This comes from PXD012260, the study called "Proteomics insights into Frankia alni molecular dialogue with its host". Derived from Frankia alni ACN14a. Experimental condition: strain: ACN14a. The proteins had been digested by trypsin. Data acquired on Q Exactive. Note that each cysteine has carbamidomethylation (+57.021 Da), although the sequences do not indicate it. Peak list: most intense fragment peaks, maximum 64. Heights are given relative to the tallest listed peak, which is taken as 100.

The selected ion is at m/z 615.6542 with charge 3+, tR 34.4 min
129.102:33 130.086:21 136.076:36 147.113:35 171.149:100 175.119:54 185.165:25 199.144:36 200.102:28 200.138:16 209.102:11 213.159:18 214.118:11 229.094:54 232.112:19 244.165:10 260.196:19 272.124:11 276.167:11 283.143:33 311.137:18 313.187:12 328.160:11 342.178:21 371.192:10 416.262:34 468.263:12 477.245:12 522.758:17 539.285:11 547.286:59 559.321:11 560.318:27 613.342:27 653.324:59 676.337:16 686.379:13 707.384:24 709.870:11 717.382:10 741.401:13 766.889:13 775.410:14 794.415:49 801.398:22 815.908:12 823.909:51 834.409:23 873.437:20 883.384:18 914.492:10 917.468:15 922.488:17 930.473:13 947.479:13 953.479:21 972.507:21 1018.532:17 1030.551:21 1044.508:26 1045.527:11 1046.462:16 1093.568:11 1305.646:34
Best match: VVNNIPDARDQAEYLK 0.99
PTMs: none
Calculated monoisotopic mass: 1843.9428 Da
Precursor error: -1.1 ppm
Cleavages seen: 8 of 15
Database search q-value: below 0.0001
Protein match: Alkyl hydroperoxide reductase E (bcp, Q0RFQ6)
Protein positions: 132-147
Species: Frankia alni
Order not fixed by the main ion series: P6-D7, A8-Y14
Assignments:
y1-H2O 129.102
y1-NH3 130.086
imm Y 136.076
y1 147.113
a2 171.149
b2 199.144
y2 260.196
b3 313.187
int. VNN 328.160
int. NNI 342.178
y9++ 547.286
y11++ 653.324
y12++ 709.870
y13++ 766.889
y14++ 823.909
y15++ 873.437
y9 1093.568
y11 1305.646